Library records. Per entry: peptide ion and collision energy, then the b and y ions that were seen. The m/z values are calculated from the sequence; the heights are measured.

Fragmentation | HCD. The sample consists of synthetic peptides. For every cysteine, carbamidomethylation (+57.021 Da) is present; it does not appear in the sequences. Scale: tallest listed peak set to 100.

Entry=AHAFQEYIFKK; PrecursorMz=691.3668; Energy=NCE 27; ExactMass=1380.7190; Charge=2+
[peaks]
1. (147.113, 22) [y1]
2. (209.103, 100) [b2]
3. (275.208, 15) [y2]
4. (280.140, 42) [b3]
5. (422.276, 16) [y3]
6. (427.209, 7) [b4]
7. (555.267, 7) [b5]
8. (587.319, 4) [y9++]
9. (655.848, 33) [y10++]
10. (684.310, 8) [b6]
11. (698.424, 8) [y5]
12. (827.466, 9) [y6]
13. (847.373, 12) [b7]
14. (955.525, 9) [y7]
15. (960.457, 22) [b8]
16. (1102.593, 27) [y8]
17. (1107.526, 19) [b9]
18. (1173.630, 86) [y9]
19. (1235.621, 4) [b10]
$$$$

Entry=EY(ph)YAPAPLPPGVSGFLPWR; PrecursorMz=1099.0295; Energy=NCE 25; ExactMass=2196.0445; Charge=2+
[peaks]
1. (175.119, 5) [y1]
2. (458.251, 17) [y3]
3. (536.143, 7) [b3]
4. (606.830, 25) [y11++]
5. (607.180, 8) [b4]
6. (711.898, 7) [y13++]
7. (775.270, 20) [b6]
8. (795.943, 19) [y15++]
9. (831.462, 7) [y16++]
10. (862.457, 7) [y7]
11. (985.407, 30) [b8]
12. (1115.600, 5) [y10]
13. (1212.652, 100) [y11]
14. (1422.789, 43) [y13]
15. (1590.879, 21) [y15]
$$$$

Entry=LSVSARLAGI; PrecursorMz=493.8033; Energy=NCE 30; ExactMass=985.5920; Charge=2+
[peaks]
1. (132.102, 24) [y1]
2. (189.123, 17) [y2]
3. (201.123, 41) [b2]
4. (393.745, 7) [y8++]
5. (529.346, 6) [y5]
6. (600.383, 24) [y6]
7. (614.362, 5) [b6]
8. (687.415, 100) [y7]
9. (727.446, 27) [b7]
10. (786.483, 66) [y8]
11. (798.483, 11) [b8]
12. (855.505, 13) [b9]
13. (873.515, 54) [y9]
$$$$

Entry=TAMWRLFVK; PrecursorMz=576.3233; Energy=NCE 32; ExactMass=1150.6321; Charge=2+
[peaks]
1. (147.113, 100) [y1]
2. (173.092, 78) [b2]
3. (246.181, 43) [y2]
4. (304.133, 9) [b3]
5. (323.660, 4) [b5++]
6. (380.202, 9) [b6++]
7. (393.250, 10) [y3]
8. (424.761, 7) [y6++]
9. (453.736, 7) [b7++]
10. (490.281, 66) [y7++]
11. (503.271, 2) [b8++]
12. (506.334, 7) [y4]
13. (525.799, 46) [y8++]
14. (646.313, 24) [b5]
15. (662.435, 22) [y5]
16. (759.397, 30) [b6]
17. (848.514, 66) [y6]
18. (906.465, 98) [b7]
19. (979.555, 99) [y7]
20. (1005.534, 79) [b8]
21. (1050.592, 16) [y8]
$$$$

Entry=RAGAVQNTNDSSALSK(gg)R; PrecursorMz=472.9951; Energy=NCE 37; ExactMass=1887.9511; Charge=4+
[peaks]
1. (175.119, 19) [y1]
2. (228.140, 3) [b5++]
3. (252.648, 1) [y3++]
4. (285.167, 8) [b3]
5. (292.169, 1) [b6++]
6. (309.190, 3) [y4++]
7. (349.191, 1) [b7++]
8. (356.204, 100) [b4]
9. (399.714, 2) [b8++]
10. (417.257, 12) [y2]
11. (455.272, 75) [b5]
12. (504.289, 75) [y3]
13. (583.331, 32) [b6]
14. (617.373, 39) [y4]
15. (688.410, 23) [y5]
16. (697.374, 9) [b7]
17. (775.442, 20) [y6]
18. (798.422, 2) [b8]
19. (862.474, 17) [y7]
20. (977.501, 10) [y8]
21. (1091.544, 5) [y9]
$$$$

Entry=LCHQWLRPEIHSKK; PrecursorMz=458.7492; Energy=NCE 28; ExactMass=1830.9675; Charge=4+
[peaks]
1. (147.113, 16) [y1]
2. (250.153, 7) [y4++]
3. (274.122, 18) [b2]
4. (275.208, 4) [y2]
5. (306.695, 14) [y5++]
6. (362.240, 11) [y3]
7. (411.181, 5) [b3]
8. (419.743, 1) [y7++]
9. (431.919, 1) [y10+++]
10. (474.605, 3) [y11+++]
11. (490.919, 3) [b11+++]
12. (497.793, 1) [y8++]
13. (499.299, 5) [y4]
14. (520.292, 100) [y12+++]
15. (539.240, 3) [b4]
16. (554.335, 4) [y9++]
17. (562.628, 12) [b13+++]
18. (573.635, 65) [y13+++]
19. (610.803, 27) [b9++]
20. (647.375, 15) [y10++]
21. (667.345, 7) [b10++]
22. (711.404, 16) [y11++]
23. (838.478, 1) [y7]
$$$$

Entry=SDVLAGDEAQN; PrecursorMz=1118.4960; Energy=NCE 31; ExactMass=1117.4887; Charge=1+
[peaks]
1. (261.119, 83) [y2]
2. (302.135, 100) [b3]
3. (415.219, 26) [b4]
4. (461.199, 27) [y4]
5. (486.256, 74) [b5]
6. (633.247, 26) [y6]
7. (658.304, 51) [b7]
8. (704.285, 26) [y7]
9. (787.347, 63) [b8]
10. (858.384, 65) [b9]
11. (986.443, 25) [b10]
$$$$

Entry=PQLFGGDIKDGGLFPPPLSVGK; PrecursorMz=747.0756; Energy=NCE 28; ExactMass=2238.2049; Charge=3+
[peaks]
1. (147.113, 2) [y1]
2. (204.134, 7) [y2]
3. (226.119, 49) [b2]
4. (303.203, 3) [y3]
5. (339.203, 26) [b3]
6. (349.216, 4) [y7++]
7. (390.235, 5) [y4]
8. (397.742, 38) [y8++]
9. (486.271, 9) [b4]
10. (536.277, 4) [b10++]
11. (543.293, 2) [b5]
12. (593.299, 2) [b12++]
13. (600.372, 7) [y6]
14. (649.841, 7) [b13++]
15. (697.424, 25) [y7]
16. (706.401, 5) [y14++]
17. (715.341, 15) [b7]
18. (723.375, 10) [b14++]
19. (762.943, 8) [y15++]
20. (771.901, 2) [b15++]
21. (794.477, 100) [y8]
22. (820.456, 1) [y16++]
23. (828.425, 10) [b8]
24. (848.967, 3) [y17++]
25. (877.478, 15) [y18++]
26. (941.545, 19) [y9]
27. (951.012, 20) [y19++]
28. (956.520, 3) [b9]
29. (1007.554, 27) [y20++]
30. (1054.630, 2) [y10]
31. (1071.583, 4) [y21++]
32. (1111.651, 2) [y11]
33. (1168.672, 5) [y12]
34. (1185.590, 2) [b12]
35. (1283.699, 7) [y13]
36. (1298.674, 8) [b13]
37. (1445.742, 9) [b14]
$$$$

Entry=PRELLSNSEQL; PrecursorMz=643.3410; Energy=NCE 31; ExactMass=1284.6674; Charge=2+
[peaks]
1. (132.102, 11) [y1]
2. (254.161, 10) [b2]
3. (260.160, 25) [y2]
4. (383.204, 7) [b3]
5. (389.203, 2) [y3]
6. (405.727, 7) [b7++]
7. (449.243, 15) [b8++]
8. (496.288, 18) [b4]
9. (513.764, 16) [b9++]
10. (577.794, 8) [b10++]
11. (609.372, 58) [b5]
12. (696.404, 25) [b6]
13. (810.447, 51) [b7]
14. (897.479, 29) [b8]
15. (1026.521, 100) [b9]
16. (1154.580, 12) [b10]
$$$$

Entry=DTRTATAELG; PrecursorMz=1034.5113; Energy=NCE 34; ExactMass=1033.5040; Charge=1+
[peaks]
1. (189.123, 2) [y2]
2. (217.082, 3) [b2]
3. (373.183, 9) [b3]
4. (474.231, 5) [b4]
5. (545.268, 2) [b5]
6. (646.315, 2) [b6]
7. (717.353, 2) [b7]
8. (846.395, 13) [b8]
9. (919.484, 100) [y9]
10. (959.479, 3) [b9]
$$$$